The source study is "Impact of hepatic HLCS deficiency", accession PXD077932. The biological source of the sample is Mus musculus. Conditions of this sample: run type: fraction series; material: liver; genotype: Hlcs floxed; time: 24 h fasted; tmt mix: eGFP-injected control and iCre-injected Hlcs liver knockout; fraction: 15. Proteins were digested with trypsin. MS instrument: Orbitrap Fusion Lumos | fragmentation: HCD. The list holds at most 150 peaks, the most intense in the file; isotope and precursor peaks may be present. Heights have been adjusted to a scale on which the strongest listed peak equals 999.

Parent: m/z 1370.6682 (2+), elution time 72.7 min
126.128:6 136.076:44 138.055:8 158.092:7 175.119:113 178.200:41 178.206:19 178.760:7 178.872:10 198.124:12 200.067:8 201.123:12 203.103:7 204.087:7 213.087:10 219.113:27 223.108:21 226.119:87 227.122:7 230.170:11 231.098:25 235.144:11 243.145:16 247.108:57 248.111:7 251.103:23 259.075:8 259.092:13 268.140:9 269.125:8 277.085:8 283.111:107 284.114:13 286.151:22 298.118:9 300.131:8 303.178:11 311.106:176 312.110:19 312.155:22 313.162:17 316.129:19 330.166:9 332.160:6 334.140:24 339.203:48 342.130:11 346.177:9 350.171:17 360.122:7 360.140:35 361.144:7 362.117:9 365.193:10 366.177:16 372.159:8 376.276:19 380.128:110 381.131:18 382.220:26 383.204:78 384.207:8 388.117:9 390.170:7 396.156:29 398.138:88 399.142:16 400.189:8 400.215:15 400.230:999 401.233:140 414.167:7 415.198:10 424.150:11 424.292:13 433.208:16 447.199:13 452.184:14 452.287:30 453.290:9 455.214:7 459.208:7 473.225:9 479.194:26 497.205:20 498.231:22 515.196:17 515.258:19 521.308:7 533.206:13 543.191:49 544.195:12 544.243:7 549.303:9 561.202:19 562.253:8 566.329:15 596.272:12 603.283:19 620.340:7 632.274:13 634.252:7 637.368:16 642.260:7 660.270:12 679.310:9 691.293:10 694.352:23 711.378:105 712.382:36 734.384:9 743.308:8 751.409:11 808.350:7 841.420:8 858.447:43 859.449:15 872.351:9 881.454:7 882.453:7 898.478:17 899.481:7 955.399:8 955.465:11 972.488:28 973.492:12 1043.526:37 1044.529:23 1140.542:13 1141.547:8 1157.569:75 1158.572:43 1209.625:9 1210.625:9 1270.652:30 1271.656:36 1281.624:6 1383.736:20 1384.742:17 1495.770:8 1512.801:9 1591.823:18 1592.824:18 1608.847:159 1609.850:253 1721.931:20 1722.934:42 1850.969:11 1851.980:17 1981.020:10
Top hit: M(+15.99)YSYVTEELPQLINANFPVDPQR - confident, 99%
Elemental formula: C123H186N30O39S
Matched intensity: 85%
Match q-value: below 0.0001
Taxon: Mus musculus
Neutral mass: 2739.322 Da
Fragment ions: 126.13 reporter ion | 136.08 imm Y | 158.09 y1-NH3+ | 175.12 y1+ | 198.12 int PQ-CO | 201.12 int VT | 203.10 int TE-CO | 213.09 int DP | 223.11 int YS-CO | 226.12 int PQ | 227.12 int PQ iso1 | 231.10 int TE | 247.11 b2-CH4SO+ | 248.11 b2-CH4SO+ iso1 | 251.10 int YS | 259.09 int EE | 283.11 a2+ | 284.11 a2+ iso1 | 286.15 y2-NH3+ | 300.13 int NAN | 303.18 y2+ | 311.11 b2+ | 312.11 b2+ iso1 | 312.16 int PVD | 330.17 int VTE | 332.16 int SYV-H2O | 334.14 b3-CH4SO+ | 339.20 int LPQ | 342.13 int TEE-H2O | 350.17 int SYV | 360.14 int TEE | 361.14 int TEE iso1 | 380.13 b3-H2O+ | 381.13 b3-H2O+ iso1 | 382.22 y3-H2O+ | 383.20 y3-NH3+ | 384.21 y3-NH3+ iso1 | 396.16 int YSY-H2O | 398.14 b3+ | 399.14 b3+ iso1 | 400.23 y3+ | 401.23 y3+ iso1 | 414.17 int YSY | 447.20 int NANF | 452.29 int LPQL | 453.29 int LPQL iso1 | 459.21 int VTEE | 473.23 int TEEL | 497.21 b4-CH4SO+ | 498.23 y4-NH3+ | 515.26 y4+ | 533.21 a4+ | 543.19 b4-H2O+ | 544.20 b4-H2O+ iso1 | 561.20 b4+ | 566.33 int PQLIN | 596.27 b5-CH4SO+ | 632.27 a5+ | 637.37 int PQLINA | 642.26 b5-H2O+ | 660.27 b5+ | 694.35 y6-NH3+ | 711.38 y6+ | 712.38 y6+ iso1 | 743.31 b6-H2O+ | 841.42 y7-NH3+ | 858.45 y7+ | 859.45 y7+ iso1 | 872.35 b7-H2O+ | 955.40 b8-CH4SO+ | 955.47 y8-NH3+ | 972.49 y8+ | 973.49 y8+ iso1 | 1043.53 y9+ | 1044.53 y9+ iso1 | 1140.54 y10-NH3+ | 1141.55 y10-NH3+ iso1 | 1157.57 y10+ | 1158.57 y10+ iso1 | 1270.65 y11+ | 1271.66 y11+ iso1 | 1383.74 y12+ | 1384.74 y12+ iso1 | 1591.82 y14-NH3+ | 1592.82 y14-NH3+ iso1 | 1608.85 y14+ | 1609.85 y14+ iso1 | 1721.93 y15+ | 1850.97 y16+ | 1851.98 y16+ iso1